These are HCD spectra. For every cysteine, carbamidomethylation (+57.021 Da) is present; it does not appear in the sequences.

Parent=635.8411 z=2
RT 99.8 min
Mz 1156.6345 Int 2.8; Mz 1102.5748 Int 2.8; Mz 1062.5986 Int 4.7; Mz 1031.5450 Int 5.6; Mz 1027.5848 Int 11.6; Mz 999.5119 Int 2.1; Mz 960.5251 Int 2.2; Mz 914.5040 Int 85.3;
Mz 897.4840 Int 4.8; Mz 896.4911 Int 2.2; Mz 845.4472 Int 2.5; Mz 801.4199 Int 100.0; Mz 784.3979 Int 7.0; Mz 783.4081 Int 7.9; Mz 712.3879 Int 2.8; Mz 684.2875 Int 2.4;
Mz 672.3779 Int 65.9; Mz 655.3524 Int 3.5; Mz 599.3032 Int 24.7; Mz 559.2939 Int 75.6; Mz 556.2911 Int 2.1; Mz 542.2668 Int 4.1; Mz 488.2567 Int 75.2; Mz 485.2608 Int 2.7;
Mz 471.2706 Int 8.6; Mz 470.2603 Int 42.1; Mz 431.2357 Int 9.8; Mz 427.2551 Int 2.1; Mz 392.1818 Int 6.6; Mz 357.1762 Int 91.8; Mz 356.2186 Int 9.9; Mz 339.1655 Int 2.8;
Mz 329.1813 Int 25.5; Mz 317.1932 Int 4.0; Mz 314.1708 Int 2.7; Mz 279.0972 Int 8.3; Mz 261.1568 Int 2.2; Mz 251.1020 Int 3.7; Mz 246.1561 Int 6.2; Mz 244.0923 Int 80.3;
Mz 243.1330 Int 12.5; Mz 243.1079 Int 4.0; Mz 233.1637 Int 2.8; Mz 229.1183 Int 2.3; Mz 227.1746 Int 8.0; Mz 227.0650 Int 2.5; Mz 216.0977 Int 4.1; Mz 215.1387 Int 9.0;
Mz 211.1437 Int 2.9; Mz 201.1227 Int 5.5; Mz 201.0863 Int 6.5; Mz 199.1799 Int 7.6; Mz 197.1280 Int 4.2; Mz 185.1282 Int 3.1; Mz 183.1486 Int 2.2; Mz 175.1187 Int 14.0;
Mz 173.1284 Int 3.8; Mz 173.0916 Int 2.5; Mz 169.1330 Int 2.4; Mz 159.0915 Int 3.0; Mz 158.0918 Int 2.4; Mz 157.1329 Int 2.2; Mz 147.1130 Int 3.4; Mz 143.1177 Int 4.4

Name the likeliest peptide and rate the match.
[Carbamyl]-AEILELAGNAAR
Posterior probability: 99%

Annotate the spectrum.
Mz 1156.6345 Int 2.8 y11; Mz 1102.5748 Int 2.8 ?; Mz 1062.5986 Int 4.7 ?; Mz 1031.5450 Int 5.6 ?; Mz 1027.5848 Int 11.6 y10; Mz 999.5119 Int 2.1 ?; Mz 960.5251 Int 2.2 ?; Mz 914.5040 Int 85.3 y9;
Mz 897.4840 Int 4.8 y9-NH3; Mz 896.4911 Int 2.2 y9-H2O; Mz 845.4472 Int 2.5 ?; Mz 801.4199 Int 100.0 y8; Mz 784.3979 Int 7.0 y8-NH3; Mz 783.4081 Int 7.9 y8-H2O; Mz 712.3879 Int 2.8 b6; Mz 684.2875 Int 2.4 ?;
Mz 672.3779 Int 65.9 y7; Mz 655.3524 Int 3.5 y7-NH3; Mz 599.3032 Int 24.7 b5; Mz 559.2939 Int 75.6 y6; Mz 556.2911 Int 2.1 ?; Mz 542.2668 Int 4.1 y6-NH3; Mz 488.2567 Int 75.2 y5; Mz 485.2608 Int 2.7 int. EILE;
Mz 471.2706 Int 8.6 ?; Mz 470.2603 Int 42.1 b4; Mz 431.2357 Int 9.8 y4; Mz 427.2551 Int 2.1 int. LELA; Mz 392.1818 Int 6.6 ?; Mz 357.1762 Int 91.8 b3; Mz 356.2186 Int 9.9 int. EIL; Mz 339.1655 Int 2.8 b3-H2O;
Mz 329.1813 Int 25.5 a3; Mz 317.1932 Int 4.0 y3; Mz 314.1708 Int 2.7 int. ELA; Mz 279.0972 Int 8.3 ?; Mz 261.1568 Int 2.2 ?; Mz 251.1020 Int 3.7 ?; Mz 246.1561 Int 6.2 y2; Mz 244.0923 Int 80.3 b2;
Mz 243.1330 Int 12.5 int. EI; Mz 243.1079 Int 4.0 int. AGN; Mz 233.1637 Int 2.8 ?; Mz 229.1183 Int 2.3 ?; Mz 227.1746 Int 8.0 int. IL; Mz 227.0650 Int 2.5 ?; Mz 216.0977 Int 4.1 a2; Mz 215.1387 Int 9.0 int. EI-CO;
Mz 211.1437 Int 2.9 ?; Mz 201.1227 Int 5.5 ?; Mz 201.0863 Int 6.5 ?; Mz 199.1799 Int 7.6 int. IL-CO; Mz 197.1280 Int 4.2 ?; Mz 185.1282 Int 3.1 int. LA; Mz 183.1486 Int 2.2 ?; Mz 175.1187 Int 14.0 y1;
Mz 173.1284 Int 3.8 ?; Mz 173.0916 Int 2.5 ?; Mz 169.1330 Int 2.4 ?; Mz 159.0915 Int 3.0 ?; Mz 158.0918 Int 2.4 y1-NH3; Mz 157.1329 Int 2.2 int. LA-CO; Mz 147.1130 Int 3.4 ?; Mz 143.1177 Int 4.4 ?